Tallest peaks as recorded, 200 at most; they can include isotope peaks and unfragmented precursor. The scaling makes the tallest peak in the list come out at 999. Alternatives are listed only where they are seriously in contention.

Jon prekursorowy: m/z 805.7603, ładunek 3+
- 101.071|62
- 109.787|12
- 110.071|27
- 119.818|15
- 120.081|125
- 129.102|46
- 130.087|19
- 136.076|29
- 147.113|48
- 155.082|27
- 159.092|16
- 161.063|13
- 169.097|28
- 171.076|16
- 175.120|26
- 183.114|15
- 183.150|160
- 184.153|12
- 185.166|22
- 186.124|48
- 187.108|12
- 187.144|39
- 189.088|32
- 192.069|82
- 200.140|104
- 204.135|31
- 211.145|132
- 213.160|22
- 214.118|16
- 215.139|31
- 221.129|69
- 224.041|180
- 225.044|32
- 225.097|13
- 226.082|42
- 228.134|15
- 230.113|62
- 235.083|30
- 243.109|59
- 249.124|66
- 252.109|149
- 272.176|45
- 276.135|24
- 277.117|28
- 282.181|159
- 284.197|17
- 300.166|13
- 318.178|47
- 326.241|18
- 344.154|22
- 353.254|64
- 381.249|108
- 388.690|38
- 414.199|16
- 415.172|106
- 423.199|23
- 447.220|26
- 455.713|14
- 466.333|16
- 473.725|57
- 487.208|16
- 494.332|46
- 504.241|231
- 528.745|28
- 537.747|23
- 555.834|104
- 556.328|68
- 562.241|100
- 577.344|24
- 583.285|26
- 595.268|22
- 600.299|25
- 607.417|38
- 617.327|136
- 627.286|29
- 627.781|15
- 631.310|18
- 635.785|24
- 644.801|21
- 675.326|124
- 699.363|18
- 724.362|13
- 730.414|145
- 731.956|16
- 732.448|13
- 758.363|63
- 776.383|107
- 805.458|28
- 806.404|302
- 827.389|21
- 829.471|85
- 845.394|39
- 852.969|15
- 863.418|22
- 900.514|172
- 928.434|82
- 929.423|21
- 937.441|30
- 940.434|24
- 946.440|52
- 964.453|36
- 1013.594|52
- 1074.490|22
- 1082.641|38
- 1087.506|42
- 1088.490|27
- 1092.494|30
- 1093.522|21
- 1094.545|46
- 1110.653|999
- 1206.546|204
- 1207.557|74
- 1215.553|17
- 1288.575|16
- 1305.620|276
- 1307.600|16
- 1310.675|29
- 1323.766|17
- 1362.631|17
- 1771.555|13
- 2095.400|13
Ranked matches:
  NHYFLTSTQNVPLAVLLGENGK - 0.99
Formula: C109H171N29O33; Matched intensity: 71%; Bonds covered: 20 of 21; Source protein: Uncharacterized protein YeaA (yeaA, O34803); Protein's organism: Bacillus subtilis; Measured neutral mass: 2414.259 Da
Fragment annotation: 1110.653 [y11], 1305.620 [b11], 504.241 [y5], 1206.546 [b10], 900.514 [y9], 183.150 [PL-CO internal], 282.181 [PLA internal], 252.109 [b2], 730.414 [y7], 617.327 [y6], 211.145 [PL internal], 120.081 [immonium F], 675.326 [b5], 381.249 [VPLA internal], 776.383 [b6], 415.172 [b3], 555.834 [y11++], 562.241 [b4], 829.471 [y8], 1207.557 [b10 iso1], 758.363 [b6-H2O], 230.113 [TQ internal], 101.071 [immonium Q], 243.109 [QN internal], 473.725 [b8-H2O++], 1013.594 [y10], 946.440 [b8-H2O], 186.124 [y2-H2O], 147.113 [y1], 318.178 [y3], 494.332 [PLAVL internal], 129.102 [y1-H2O], 845.394 [b7-H2O], 187.144 [LT-CO internal], 388.690 [b6++], 607.417 [PLAVLL internal], 964.453 [b8], 189.088 [TS internal], 204.135 [y2], 215.139 [LT internal], 235.083 [b2-NH3], 136.076 [immonium Y], 110.071 [immonium H], 447.220 [y4], 600.299 [y6-NH3], 423.199 [b7-H2O++], 537.747 [b9-H2O++], 185.166 [VL-CO internal], 344.154 [TQN internal], 1074.490 [b9-H2O], 595.268 [b10-NH3++], 213.160 [VL internal], 863.418 [b7], 644.801 [b11-NH3++], 130.087 [y1-NH3], 326.241 [VLL internal], 284.197 [LAV internal], 1323.766 [y13], 214.118 [NV internal], 414.199 [LGEN internal], 487.208 [y5-NH3], 171.076 [TS-H2O internal], 300.166 [y6-H2O++], 187.108 [y2-NH3], 184.153 [PL-CO internal iso1]

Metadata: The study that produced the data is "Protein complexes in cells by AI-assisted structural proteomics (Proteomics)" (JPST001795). Biological source: Bacillus subtilis subsp. subtilis str. 168. Experimental condition: strain: 168. Proteolysis: trypsin. Instrument of acquisition: Q Exactive.